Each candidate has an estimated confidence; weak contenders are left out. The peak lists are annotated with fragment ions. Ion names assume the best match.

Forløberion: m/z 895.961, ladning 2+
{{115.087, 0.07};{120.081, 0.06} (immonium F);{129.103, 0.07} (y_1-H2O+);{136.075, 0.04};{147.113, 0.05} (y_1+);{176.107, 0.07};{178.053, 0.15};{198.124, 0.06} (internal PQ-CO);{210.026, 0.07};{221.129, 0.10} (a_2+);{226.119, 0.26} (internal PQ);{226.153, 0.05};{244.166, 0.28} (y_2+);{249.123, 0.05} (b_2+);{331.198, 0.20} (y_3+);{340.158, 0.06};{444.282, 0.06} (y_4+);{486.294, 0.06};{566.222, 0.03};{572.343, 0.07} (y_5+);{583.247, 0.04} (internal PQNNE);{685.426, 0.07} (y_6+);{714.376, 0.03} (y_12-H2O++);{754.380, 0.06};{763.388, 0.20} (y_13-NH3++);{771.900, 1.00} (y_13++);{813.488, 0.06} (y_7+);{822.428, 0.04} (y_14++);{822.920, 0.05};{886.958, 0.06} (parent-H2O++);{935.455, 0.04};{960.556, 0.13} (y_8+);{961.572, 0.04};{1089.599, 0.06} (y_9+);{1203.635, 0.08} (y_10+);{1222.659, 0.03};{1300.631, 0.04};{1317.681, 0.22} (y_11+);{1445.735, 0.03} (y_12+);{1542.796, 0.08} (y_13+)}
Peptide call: FTPQNNEFQLQLSPK
Probability: 99%
Intensity explained: 80%; Bonds covered: 14 of 14; Protein match: von Willebrand factor (VWF, P04275); Position in protein: 2061-2075; Species: Homo sapiens

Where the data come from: organism=Homo sapiens. Recorded for this sample: strain: HUVEC; material: endothelial cell lysate immunoprecipitate; treatment: VEGF; time: 60 min; method: nanoLC-MS/MS Q Exactive, label-free DDA. The spectra were recorded with HCD fragmentation.